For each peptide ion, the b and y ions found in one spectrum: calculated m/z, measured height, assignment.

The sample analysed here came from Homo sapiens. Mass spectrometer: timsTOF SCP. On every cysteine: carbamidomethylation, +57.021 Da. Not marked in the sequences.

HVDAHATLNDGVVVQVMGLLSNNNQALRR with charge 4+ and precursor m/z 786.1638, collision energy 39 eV
	258.174 ... 31 (y4++)
	280.632 ... 51 (b5++)
	316.151 ... 46 (b6++)
	366.675 ... 47 (b7++)
	423.199 ... 29 (b4)
	423.217 ... 45 (b8++)
	480.238 ... 39 (b9++)
	493.268 ... 49 (y8++)
	536.784 ... 27 (y9++)
	537.752 ... 68 (b10++)
	560.258 ... 17 (b5)
	566.263 ... 96 (b11++)
	593.326 ... 13 (y10++)
	615.797 ... 100 (b12++)
	631.295 ... 27 (b6)
	649.868 ... 36 (y11++)
	665.331 ... 65 (b13++)
	678.379 ... 55 (y12++)
	714.865 ... 28 (b14++)
	732.342 ... 22 (b7)
	743.899 ... 50 (y13++)
	778.894 ... 50 (b15++)
	793.433 ... 60 (y14++)
	828.429 ... 3 (b16++)
	845.426 ... 28 (b8)
	857.462 ... 68 (y15++)
	906.997 ... 8 (y16++)
	956.531 ... 37 (y17++)
	1006.065 ... 23 (y18++)
	1034.576 ... 46 (y19++)
	1035.544 ... 27 (b20++)
	1092.089 ... 27 (y20++)
	1131.518 ... 21 (b11)
	1149.111 ... 24 (y21++)
	1205.653 ... 24 (y22++)
	1230.586 ... 22 (b12)
	1484.265 ... 3 (b28++)

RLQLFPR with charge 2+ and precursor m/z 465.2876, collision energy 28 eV
	272.172 ... 56 (y2)
	398.251 ... 51 (b3)
	419.240 ... 30 (y3)
	511.335 ... 44 (b4)
	532.324 ... 80 (y4)
	658.404 ... 100 (b5)
	660.383 ... 47 (y5)
	755.456 ... 38 (b6)
	773.467 ... 27 (y6)

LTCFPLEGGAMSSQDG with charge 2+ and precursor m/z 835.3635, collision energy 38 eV
	619.291 ... 24 (b5)
	732.375 ... 100 (b6)
	809.309 ... 96 (y9)
	861.417 ... 94 (b7)
	938.352 ... 92 (y10)

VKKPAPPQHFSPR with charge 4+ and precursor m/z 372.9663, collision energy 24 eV
	228.171 ... 25 (b2)
	262.681 ... 47 (b5++)
	311.208 ... 50 (b6++)
	322.169 ... 44 (y5++)
	356.266 ... 38 (b3)
	359.204 ... 41 (y3)
	434.725 ... 46 (y7++)
	483.251 ... 93 (y8++)
	506.272 ... 100 (y4)
	518.770 ... 46 (y9++)
	524.355 ... 30 (b5)
	621.408 ... 30 (b6)
	643.331 ... 73 (y5)
	771.390 ... 50 (y6)
	868.442 ... 26 (y7)
	965.495 ... 5 (y8)
	1036.532 ... 27 (y9)

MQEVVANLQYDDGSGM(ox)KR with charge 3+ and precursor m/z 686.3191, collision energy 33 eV
	260.106 ... 24 (b2)
	303.214 ... 66 (y2)
	389.149 ... 47 (b3)
	441.193 ... 67 (y8++)
	488.217 ... 64 (b4)
	586.754 ... 78 (y10++)
	587.286 ... 21 (b5)
	735.836 ... 100 (y13++)
	766.351 ... 87 (y7)
	785.370 ... 78 (y14++)
	834.904 ... 80 (y15++)
	881.378 ... 60 (y8)
	899.425 ... 83 (y16++)
	1044.442 ... 10 (y9)

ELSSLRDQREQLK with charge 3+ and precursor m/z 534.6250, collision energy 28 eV
	147.113 ... 7 (y1)
	401.233 ... 95 (y6++)
	543.289 ... 94 (b9++)
	671.839 ... 66 (b11++)
	680.371 ... 100 (y11++)
	728.381 ... 82 (b12++)
	736.913 ... 66 (y12++)
	929.469 ... 33 (b8)

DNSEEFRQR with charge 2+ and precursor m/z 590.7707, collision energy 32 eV
	230.077 ... 100 (b2)
	303.178 ... 69 (y2)
	317.109 ... 75 (b3)
	459.279 ... 79 (y3)
	606.347 ... 78 (y4)
	735.390 ... 90 (y5)
	1006.422 ... 75 (b8)